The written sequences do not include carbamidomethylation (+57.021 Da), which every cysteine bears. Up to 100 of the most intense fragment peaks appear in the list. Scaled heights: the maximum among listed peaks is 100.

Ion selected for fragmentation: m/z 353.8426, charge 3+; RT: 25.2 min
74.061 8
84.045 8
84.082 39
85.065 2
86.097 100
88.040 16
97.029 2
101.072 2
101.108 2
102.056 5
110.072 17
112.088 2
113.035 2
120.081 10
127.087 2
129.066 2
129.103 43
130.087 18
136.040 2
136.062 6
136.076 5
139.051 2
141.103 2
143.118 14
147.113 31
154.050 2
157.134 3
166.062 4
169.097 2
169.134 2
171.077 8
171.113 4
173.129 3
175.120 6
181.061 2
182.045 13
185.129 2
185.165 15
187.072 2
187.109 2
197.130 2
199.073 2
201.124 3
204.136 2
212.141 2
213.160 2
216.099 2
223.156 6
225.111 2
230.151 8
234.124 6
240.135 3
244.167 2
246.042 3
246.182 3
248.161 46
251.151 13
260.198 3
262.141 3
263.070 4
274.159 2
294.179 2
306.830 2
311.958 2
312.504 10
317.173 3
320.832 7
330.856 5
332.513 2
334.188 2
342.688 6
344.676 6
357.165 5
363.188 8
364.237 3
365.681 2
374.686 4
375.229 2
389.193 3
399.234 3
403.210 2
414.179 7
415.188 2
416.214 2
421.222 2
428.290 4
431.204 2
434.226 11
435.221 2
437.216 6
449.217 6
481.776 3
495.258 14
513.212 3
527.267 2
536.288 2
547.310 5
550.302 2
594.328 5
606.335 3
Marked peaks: y1 +K at 147.113, y1(2+) at 74.061, y2 +T at 248.161, y3 +D at 363.188, y4 +A at 434.226, y5 +I at 547.310, y5(2+) at 274.159, y6(2+) +H at 342.688, y7(2+) +I at 399.234, b2 +DM[Oxidation] at 263.070, b4 +IH at 513.212, y1-18 at 129.103, y1-17 at 130.087, y2-18 at 230.151, y4-18 at 416.214, b2-64 at 199.073, b4-64 at 449.217, a1 at 88.040, precursor-64(3+) at 332.513, int. IA-28 at 157.134, int. IA at 185.129, int. AD at 187.072, int. IH-28 at 223.156, int. IH at 251.151, int. IHI at 364.237, int. HIAD at 437.216, Imm-K-17 at 84.082, Imm-L/I at 86.097, Imm-K at 101.108, Imm-H at 110.072
Match: DM[Oxidation]IHIADTK
Certainty: 0.99
Modified residues: oxidation on M2
Formula: C44H74N12O16S
Theoretical neutral mass: 1058.5066 Da
Precursor error: -0.6 ppm
Share of listed intensity explained: 61%
Bond coverage: 7 of 8
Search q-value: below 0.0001
Organism: Homo sapiens
Neutral mass: 1058.506 Da
Residues whose order the peaks leave open: D1-M2

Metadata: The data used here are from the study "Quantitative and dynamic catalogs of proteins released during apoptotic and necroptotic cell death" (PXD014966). Material from Homo sapiens was analysed. Digestion: trypsin. Fragmented by HCD.